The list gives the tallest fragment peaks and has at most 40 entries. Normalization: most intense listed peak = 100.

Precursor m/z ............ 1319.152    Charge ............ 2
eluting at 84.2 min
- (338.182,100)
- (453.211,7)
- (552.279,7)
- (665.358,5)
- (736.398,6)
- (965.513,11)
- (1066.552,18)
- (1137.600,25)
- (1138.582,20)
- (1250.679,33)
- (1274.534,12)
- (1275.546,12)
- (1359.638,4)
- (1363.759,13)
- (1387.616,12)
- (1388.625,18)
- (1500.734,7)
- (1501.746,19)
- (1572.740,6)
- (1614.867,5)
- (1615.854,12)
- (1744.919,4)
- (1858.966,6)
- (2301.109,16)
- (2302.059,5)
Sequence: GSSLSNSFNENHILATTQAIVDYR (90%)
Modified residues: none
Molecular formula: C113H177N33O40
Monoisotopic mass: 2636.2831 Da
Matched intensity: 77%
Peak labels:
y_2	338.182
y_3	453.211
y_4	552.279
y_5	665.358
y_6	736.398
y_8	965.513
y_9	1066.552
y_10	1137.600
y_11	1250.679
b_12	1274.534
b_12 13C	1275.546
a_13	1359.638
y_12	1363.759
b_13	1387.616
b_13 13C	1388.625
b_14	1500.734
y_14	1614.867

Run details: Sampled organism(s): Microbacterium sp. The sample: strain: HG3. Digestion was done with trypsin. For these measurements the instrument was Q Exactive HF.